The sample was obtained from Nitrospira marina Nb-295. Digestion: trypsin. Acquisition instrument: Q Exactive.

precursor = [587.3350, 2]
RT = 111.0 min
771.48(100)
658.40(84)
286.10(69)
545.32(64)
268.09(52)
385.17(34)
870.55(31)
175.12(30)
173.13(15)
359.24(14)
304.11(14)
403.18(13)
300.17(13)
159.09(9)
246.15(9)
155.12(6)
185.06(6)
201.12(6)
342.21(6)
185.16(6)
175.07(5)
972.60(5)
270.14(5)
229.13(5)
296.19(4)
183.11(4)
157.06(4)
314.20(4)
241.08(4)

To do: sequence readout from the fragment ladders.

With m/z 587.3350 and charge 2+, the precursor has a neutral mass of 1172.655 Da.

y ions, from the C-terminus, starting at water plus a proton (19.018):
y1 175.12: +156.10 = R
y2 246.15: +71.03 = A
y3 359.24: +113.09 = L/I
y4 545.32: +186.08 = W
y5 658.40: +113.08 = L/I
y6 771.48: +113.08 = L/I
y7 870.55: +99.07 = V
Delta (MH+ - last y): 303.11 = an unresolved gap

Reading from the N-terminal end, the b series starts at a proton (1.007):
b? 304.11: +303.10 = an unresolved gap
b? 403.18: +99.07 = V

From these steps alone: <gap 303.10>VLLWLAR. Mass does not tell L from I, so L stands for either.

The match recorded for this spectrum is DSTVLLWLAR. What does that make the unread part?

303.10: DST, 303.107 by calculation
Peptide mass: 1172.655 Da (calculated).

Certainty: very high, 99%
Matched peaks: y1 (175.12), y2 (246.15), y3 (359.24), y4 (545.32), y5 (658.40), y6 (771.48), y7 (870.55), b3 (304.11), b4 (403.18), y2-NH3 (229.13), y3-NH3 (342.21), b2-H2O (185.06), b3-H2O (286.10), b4-H2O (385.17), a2 (175.07), int TV-CO (173.13), int TV-H2O (183.11), int TV (201.12), int TVL-H2O (296.19), int LW (300.17), int TVL (314.20), W immonium (159.09)